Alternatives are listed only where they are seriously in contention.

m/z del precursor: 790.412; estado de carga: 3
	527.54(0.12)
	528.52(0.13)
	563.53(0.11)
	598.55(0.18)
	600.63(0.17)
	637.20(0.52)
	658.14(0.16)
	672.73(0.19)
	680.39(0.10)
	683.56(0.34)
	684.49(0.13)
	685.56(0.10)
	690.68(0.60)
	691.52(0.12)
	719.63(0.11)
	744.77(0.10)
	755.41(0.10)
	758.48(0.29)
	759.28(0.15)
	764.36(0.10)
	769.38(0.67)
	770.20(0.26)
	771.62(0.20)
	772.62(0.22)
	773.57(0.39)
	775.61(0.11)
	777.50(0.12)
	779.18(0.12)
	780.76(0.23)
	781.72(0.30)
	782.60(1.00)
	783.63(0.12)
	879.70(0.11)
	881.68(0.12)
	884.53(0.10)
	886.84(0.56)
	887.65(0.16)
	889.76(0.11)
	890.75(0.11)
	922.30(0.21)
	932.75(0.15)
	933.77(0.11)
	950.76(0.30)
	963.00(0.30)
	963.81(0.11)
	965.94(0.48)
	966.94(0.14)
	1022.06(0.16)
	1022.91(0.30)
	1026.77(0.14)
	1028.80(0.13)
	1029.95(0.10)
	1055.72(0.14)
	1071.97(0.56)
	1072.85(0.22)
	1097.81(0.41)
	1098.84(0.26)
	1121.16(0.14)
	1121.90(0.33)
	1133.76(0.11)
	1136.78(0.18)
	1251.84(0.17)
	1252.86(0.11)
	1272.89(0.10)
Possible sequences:
1) KVVISAPSEDAPM(ox)FVVGVNHEK (secure, 99%)
Calculated mass: 2368.2097 Da; Matched intensity: 41%; Bond coverage: 10 of 21
Peaks accounted for: y(7) or b(8) at 782.60, y(20)^2+ at 1071.97, y(16)^2+ at 886.84, y(11)^2+ at 637.20, y(18)^2+ at 965.94, b(11) at 1097.81, y(6) at 683.56, b(11) M+1 at 1098.84, y(17)^2+ or b(18)^2+ at 922.30, y(12)^2+ at 672.73, b(6) at 598.55, y(19)^2+ at 1022.06, y(21)^2+ at 1121.16, b(10) at 1026.77, y(9) at 1028.80, y(6) M+1 at 684.49, y(8) at 881.68, b(5) or y(4) at 527.54, y(11) at 1272.89, y(9) M+1 at 1029.95

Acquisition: Organism of origin: Selaginella moellendorffii. Recorded for this sample: run type: fraction series; material: green tissue; extract: native protein extract, size exclusion chromatography; fraction: SEC fraction 26. Proteins were cut into peptides with trypsin. Spectrometer: Orbitrap Fusion Lumos. Fragment tolerance: 0.5 m/z.